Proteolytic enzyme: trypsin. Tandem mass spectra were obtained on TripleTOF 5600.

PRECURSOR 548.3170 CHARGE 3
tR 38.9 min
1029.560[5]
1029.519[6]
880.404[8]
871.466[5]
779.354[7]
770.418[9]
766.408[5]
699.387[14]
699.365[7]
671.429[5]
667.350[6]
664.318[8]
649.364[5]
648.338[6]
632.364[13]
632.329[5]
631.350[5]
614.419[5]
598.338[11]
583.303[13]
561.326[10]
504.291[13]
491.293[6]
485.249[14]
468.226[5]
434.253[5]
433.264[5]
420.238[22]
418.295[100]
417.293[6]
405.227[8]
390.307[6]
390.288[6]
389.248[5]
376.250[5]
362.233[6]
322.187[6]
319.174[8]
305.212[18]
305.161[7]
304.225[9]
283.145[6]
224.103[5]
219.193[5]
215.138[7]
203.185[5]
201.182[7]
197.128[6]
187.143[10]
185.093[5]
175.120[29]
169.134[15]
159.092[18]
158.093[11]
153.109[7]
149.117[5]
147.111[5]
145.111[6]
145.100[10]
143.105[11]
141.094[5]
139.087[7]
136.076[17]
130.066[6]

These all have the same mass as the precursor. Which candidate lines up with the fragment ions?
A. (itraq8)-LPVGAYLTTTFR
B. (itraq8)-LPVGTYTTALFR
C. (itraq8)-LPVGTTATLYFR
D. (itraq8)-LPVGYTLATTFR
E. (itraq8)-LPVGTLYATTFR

Candidate C. Per candidate, the matched b and y ions number 6 for A, 7 for B, 11 for C, 7 for D and 7 for E.

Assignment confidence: confident
Peak annotations:
m/z 136.076: immonium Y
m/z 158.093: y1-NH3
m/z 169.134: int. PV-CO
m/z 175.120: y1
m/z 187.143: int. TL-CO
m/z 197.128: int. PV
m/z 215.138: int. TL
m/z 305.161: y2-NH3
m/z 305.212: whole tag
m/z 322.187: y2
m/z 390.307: a1
m/z 418.295: b1
m/z 468.226: y3-NH3
m/z 485.249: y3
m/z 598.338: y4
m/z 614.419: b3
m/z 671.429: b4
m/z 699.387: y5
m/z 770.418: y6
m/z 871.466: y7
m/z 1029.519: y9